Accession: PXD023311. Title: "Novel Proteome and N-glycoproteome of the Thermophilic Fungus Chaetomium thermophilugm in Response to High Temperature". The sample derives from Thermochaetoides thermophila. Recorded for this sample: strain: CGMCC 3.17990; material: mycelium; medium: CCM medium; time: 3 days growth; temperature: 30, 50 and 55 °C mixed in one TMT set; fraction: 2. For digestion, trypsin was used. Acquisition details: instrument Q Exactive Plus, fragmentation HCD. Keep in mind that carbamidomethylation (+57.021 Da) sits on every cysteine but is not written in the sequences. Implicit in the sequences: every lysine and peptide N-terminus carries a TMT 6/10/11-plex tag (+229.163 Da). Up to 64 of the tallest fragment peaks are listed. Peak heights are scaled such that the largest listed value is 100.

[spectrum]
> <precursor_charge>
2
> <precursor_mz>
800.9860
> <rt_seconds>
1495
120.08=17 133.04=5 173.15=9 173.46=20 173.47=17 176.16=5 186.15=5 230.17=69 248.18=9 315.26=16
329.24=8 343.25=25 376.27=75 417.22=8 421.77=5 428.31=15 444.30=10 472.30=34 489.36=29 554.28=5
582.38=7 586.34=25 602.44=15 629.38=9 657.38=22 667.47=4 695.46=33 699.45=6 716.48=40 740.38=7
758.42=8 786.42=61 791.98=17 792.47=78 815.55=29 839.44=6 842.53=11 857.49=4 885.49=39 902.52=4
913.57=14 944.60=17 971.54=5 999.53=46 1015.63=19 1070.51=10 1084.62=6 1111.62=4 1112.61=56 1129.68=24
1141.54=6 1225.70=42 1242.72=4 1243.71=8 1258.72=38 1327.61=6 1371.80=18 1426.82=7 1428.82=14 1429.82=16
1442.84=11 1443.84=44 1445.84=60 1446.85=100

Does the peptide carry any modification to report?
The answer is no.

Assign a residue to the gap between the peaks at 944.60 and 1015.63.
The separation is 71.03, consistent with alanine (A) at residue mass 71.04.

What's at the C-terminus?
Lysine [K].

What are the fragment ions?
376.27 is y1 +K | 489.36 is y2 +I | 602.44 is y3 +L | 716.48 is y4 +N | 815.55 is y5 +V | 944.60 is y6 +E | 1015.63 is y7 +A | 1129.68 is y8 +N | 1258.72 is y9 +E | 343.25 is b1 +L | 472.30 is b2 +E | 586.34 is b3 +N | 657.38 is b4 +A | 786.42 is b5 +E | 885.49 is b6 +V | 999.53 is b7 +N | 1112.61 is b8 +L | 1225.70 is b9 +I | 699.45 is y4-NH3 | 315.26 is a1 | 444.30 is a2 | 629.38 is a4 | 758.42 is a5 | 857.49 is a6 | 971.54 is a7 | 1084.62 is a8 | 791.98 is prec-H2O++ | 792.47 is prec-NH3++ | 230.17 is tag ion

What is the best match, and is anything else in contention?
LENAEVNLIK (0.99)

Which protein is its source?
Putative phosphate metabolism protein (CTHT_0037950, G0S887, Chaetomium thermophilum), residues 241 to 250.

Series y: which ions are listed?
y1, y2, y3, y4, y5, y6, y7, y8 and y9.

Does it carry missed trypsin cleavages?
It has none.

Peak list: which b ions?
b1, b2, b3, b4, b5, b6, b7, b8 and b9.